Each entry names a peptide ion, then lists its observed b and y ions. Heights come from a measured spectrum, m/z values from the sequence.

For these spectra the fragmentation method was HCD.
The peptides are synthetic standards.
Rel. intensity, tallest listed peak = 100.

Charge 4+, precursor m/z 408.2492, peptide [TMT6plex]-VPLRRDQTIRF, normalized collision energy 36
166.086=16% (y1)
284.531=9% (b5^3+)
322.187=14% (y2)
322.873=32% (b6^3+)
329.239=100% (b1)
348.242=3% (b4^2+)
399.242=7% (b8^3+)
426.291=5% (b2)
434.586=7% (y10^3+)
435.271=21% (y3)
436.936=4% (b9^3+)
468.257=3% (y7^2+)
483.806=17% (b6^2+)
536.319=13% (y4)
547.835=4% (b7^2+)
651.375=5% (y10^2+)
654.901=3% (b9^2+)
664.378=19% (y5)
779.405=3% (y6)

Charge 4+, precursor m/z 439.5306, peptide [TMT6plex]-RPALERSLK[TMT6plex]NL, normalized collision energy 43
132.102=38% (y1)
193.639=81% (b1^2+)
246.145=14% (y2)
277.684=19% (b3^2+)
318.201=59% (b6^3+)
334.226=26% (b4^2+)
347.212=10% (b7^3+)
384.907=5% (b8^3+)
386.271=74% (b1)
398.748=88% (b5^2+)
401.254=5% (y8^3+)
457.284=14% (y10^3+)
476.798=16% (b6^2+)
480.314=28% (y6^2+)
503.992=21% (b9^3+)
520.314=9% (b7^2+)
544.835=66% (y7^2+)
576.856=100% (b8^2+)
601.377=40% (y8^2+)
603.403=41% (y3)
636.896=33% (y9^2+)
685.422=47% (y10^2+)
716.487=9% (y4)
796.488=14% (b5)
803.519=14% (y5)
1152.705=10% (b8)

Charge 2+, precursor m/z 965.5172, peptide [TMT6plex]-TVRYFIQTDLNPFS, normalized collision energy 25
253.118=6% (y2)
331.218=3% (b1)
350.171=81% (y3)
430.286=2% (b2)
464.214=14% (y4)
569.335=3% (b7^2+)
577.298=3% (y5)
586.387=2% (b3)
619.858=3% (b8^2+)
677.372=50% (b9^2+)
733.914=14% (b10^2+)
749.451=2% (b4)
790.935=100% (b11^2+)
793.373=2% (y7)
839.462=20% (b12^2+)
896.519=3% (b5)
912.996=34% (b13^2+)
921.431=3% (y8)
1009.603=7% (b6)
1137.662=5% (b7)
1238.709=2% (b8)
1353.736=6% (b9)
1466.820=6% (b10)
1580.863=15% (b11)

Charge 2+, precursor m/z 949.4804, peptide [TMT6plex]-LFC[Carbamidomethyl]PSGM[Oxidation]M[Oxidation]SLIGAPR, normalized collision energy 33
175.119=7% (y1)
272.172=20% (y2)
343.254=100% (b1)
400.230=20% (y4)
490.323=67% (b2)
513.314=7% (y5)
626.398=7% (y6)
650.353=80% (b3)
713.430=7% (y7)
834.438=7% (b5)
891.460=7% (b6)
1248.608=7% (y12)

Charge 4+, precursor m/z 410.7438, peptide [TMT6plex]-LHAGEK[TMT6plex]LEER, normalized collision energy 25
175.119=11% (y1)
240.660=63% (b2^2+)
276.179=14% (b3^2+)
304.162=18% (y2)
304.690=8% (b4^2+)
343.254=24% (b1)
365.562=17% (b6^3+)
369.211=8% (b5^2+)
387.554=5% (y8^3+)
403.257=10% (b7^3+)
433.204=5% (y3)
446.271=17% (b8^3+)
452.277=18% (y5^2+)
480.313=38% (b2)
489.285=7% (b9^3+)
516.798=17% (y6^2+)
545.309=100% (y7^2+)
547.840=3% (b6^2+)
580.827=76% (y8^2+)
604.382=1% (b7^2+)

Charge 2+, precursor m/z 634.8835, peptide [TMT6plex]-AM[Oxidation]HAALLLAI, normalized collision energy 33
132.102=1% (y1)
203.139=3% (y2)
316.223=1% (y3)
364.192=51% (b5^2+)
420.734=100% (b6^2+)
477.276=54% (b7^2+)
533.818=11% (b8^2+)
569.336=3% (b9^2+)
585.302=1% (b3)
656.339=2% (b4)
727.376=3% (b5)
840.460=5% (b6)
953.544=4% (b7)

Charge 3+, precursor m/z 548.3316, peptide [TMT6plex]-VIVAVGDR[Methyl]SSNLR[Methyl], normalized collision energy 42
189.135=100% (y1)
302.219=11% (y2)
329.239=59% (b1)
380.725=67% (y6^2+)
416.262=4% (y3)
438.238=5% (y7^2+)
442.323=60% (b2)
466.749=2% (y8^2+)
503.294=16% (y4)
527.335=7% (b8^2+)
541.391=63% (b3)
551.802=4% (y10^2+)
590.326=40% (y5)
601.336=13% (y11^2+)
612.428=65% (b4)
614.367=6% (b10^2+)
657.878=30% (y12^2+)
671.388=33% (b11^2+)
711.497=7% (b5)
727.930=6% (b12^2+)
883.545=9% (b7)

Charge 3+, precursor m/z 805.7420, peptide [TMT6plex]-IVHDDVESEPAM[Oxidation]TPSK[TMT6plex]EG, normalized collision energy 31
290.194=3% (b3^2+)
325.190=1% (y4^2+)
343.254=6% (b1)
347.708=6% (b4^2+)
373.716=19% (y5^2+)
405.221=69% (b5^2+)
424.240=5% (y6^2+)
442.323=12% (b2)
454.756=33% (b6^2+)
497.757=3% (y7^2+)
519.277=50% (b7^2+)
562.340=6% (y3)
562.793=25% (b8^2+)
579.382=9% (b3)
581.802=47% (y9^2+)
627.314=27% (b9^2+)
649.372=10% (y4)
675.841=16% (b10^2+)
694.409=10% (b4)
711.359=11% (b11^2+)
746.425=100% (y5)
784.877=3% (b12^2+)
809.435=17% (b5)
847.472=28% (y6)
908.504=10% (b6)
994.508=8% (y7)
1037.547=16% (b7)
1065.545=5% (y8)
1124.578=6% (b8)
1162.598=20% (y9)
1253.621=29% (b9)
1378.672=1% (y11)
1421.711=2% (b11)

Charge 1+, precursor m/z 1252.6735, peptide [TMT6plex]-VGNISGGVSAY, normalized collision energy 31
182.081=2% (y1)
329.239=37% (b1)
340.150=2% (y3)
386.260=17% (b2)
500.303=100% (b3)
553.262=1% (y6)
613.387=80% (b4)
640.294=2% (y7)
700.419=60% (b5)
753.378=1% (y8)
757.441=32% (b6)
814.462=88% (b7)
913.530=81% (b8)
924.442=2% (y10)
1000.562=60% (b9)
1071.600=36% (b10)

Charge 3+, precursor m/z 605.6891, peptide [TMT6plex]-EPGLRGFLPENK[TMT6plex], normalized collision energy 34
310.184=2% (y3^2+)
358.711=23% (y4^2+)
359.213=69% (b1)
376.276=27% (y1)
391.740=15% (b5^2+)
415.253=2% (y5^2+)
420.250=5% (b6^2+)
456.266=3% (b2)
490.319=33% (y2)
493.785=9% (b7^2+)
513.287=13% (b3)
550.327=11% (b8^2+)
595.348=1% (y8^2+)
598.853=3% (b9^2+)
619.361=21% (y3)
626.371=15% (b4)
651.890=2% (y9^2+)
663.374=30% (b10^2+)
680.401=5% (y10^2+)
716.414=93% (y4)
720.396=19% (b11^2+)
728.927=100% (y11^2+)
782.472=2% (b5)
839.494=1% (b6)
976.567=3% (y6)
986.562=3% (b7)
1033.588=12% (y7)
1325.741=3% (b10)
1439.784=2% (b11)
1456.847=1% (y11)

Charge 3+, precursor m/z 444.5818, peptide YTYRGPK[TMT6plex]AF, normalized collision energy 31
166.086=10% (y1)
237.123=16% (y2)
265.118=3% (b2)
452.782=5% (y6^2+)
534.314=76% (y7^2+)
548.311=12% (b7^2+)
583.830=6% (b8^2+)
584.837=100% (y8^2+)
594.381=2% (y3)
691.434=3% (y4)
748.456=13% (y5)